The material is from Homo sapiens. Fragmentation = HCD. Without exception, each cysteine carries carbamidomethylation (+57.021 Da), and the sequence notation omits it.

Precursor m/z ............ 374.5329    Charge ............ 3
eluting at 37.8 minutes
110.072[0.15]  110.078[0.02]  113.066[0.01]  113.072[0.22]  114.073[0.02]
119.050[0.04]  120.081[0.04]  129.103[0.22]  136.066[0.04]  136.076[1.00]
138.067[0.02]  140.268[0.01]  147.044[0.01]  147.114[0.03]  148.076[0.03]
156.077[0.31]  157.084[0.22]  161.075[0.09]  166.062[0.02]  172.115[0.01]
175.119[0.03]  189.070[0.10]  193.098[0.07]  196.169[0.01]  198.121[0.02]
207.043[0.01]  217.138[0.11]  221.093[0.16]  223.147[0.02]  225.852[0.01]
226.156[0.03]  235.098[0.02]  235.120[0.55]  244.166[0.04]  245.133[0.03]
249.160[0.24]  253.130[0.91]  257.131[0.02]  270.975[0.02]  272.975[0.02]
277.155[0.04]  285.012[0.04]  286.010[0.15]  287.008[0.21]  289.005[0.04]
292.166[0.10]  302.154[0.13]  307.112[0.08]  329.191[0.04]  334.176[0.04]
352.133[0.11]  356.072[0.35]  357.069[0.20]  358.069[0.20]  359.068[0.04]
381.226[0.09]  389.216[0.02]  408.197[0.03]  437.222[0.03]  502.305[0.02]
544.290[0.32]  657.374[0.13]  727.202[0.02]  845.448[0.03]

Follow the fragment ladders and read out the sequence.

Neutral mass 1120.577 Da (precursor m/z 374.5329, 3+).

The y series goes from the C-terminus, and its starting value is water plus a proton (19.018):
y1 156.077: +137.059 = H
y2 253.130: +97.053 = P
y3 381.226: +128.096 = K
y4 544.290: +163.064 = Y
y5 657.374: +113.084 = L/I
From the final y ion to the full peptide (MH+): 464.21 = an unassigned stretch

b ladder (N-terminus first), start = proton (1.007):
b2 277.155: +276.148 = possibly L/I + Y
b3 334.176: +57.021 = G

The complement of y 657.374 lies 131.04 from b 334.176: M

What the steps support is {276.148}GMLYKPH; they leave the rest open. L is written for L/I.

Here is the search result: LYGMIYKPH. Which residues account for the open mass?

276.148: LY, 276.147 by calculation
Total: 1120.574 Da calculated, 1120.577 Da from the precursor.

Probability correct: 0.95
Peak assignments:
Imm-H	110.072
Imm-Y	136.076
y1-H2O	138.067
y1	156.077
int. GM-CO	161.075
int. GM	189.070
int. YG-CO	193.098
int. MI-CO	217.138
int. YG	221.093
int. KP	226.156
y2-H2O	235.120
int. MI	245.133
a2	249.160
y2	253.130
b2	277.155
int. YK	292.166
int. GMI	302.154
y5 2+	329.191
b3	334.176
int. YGM	352.133
y3	381.226
int. MIY	408.197
int. IYKP	502.305
y4	544.290
y5	657.374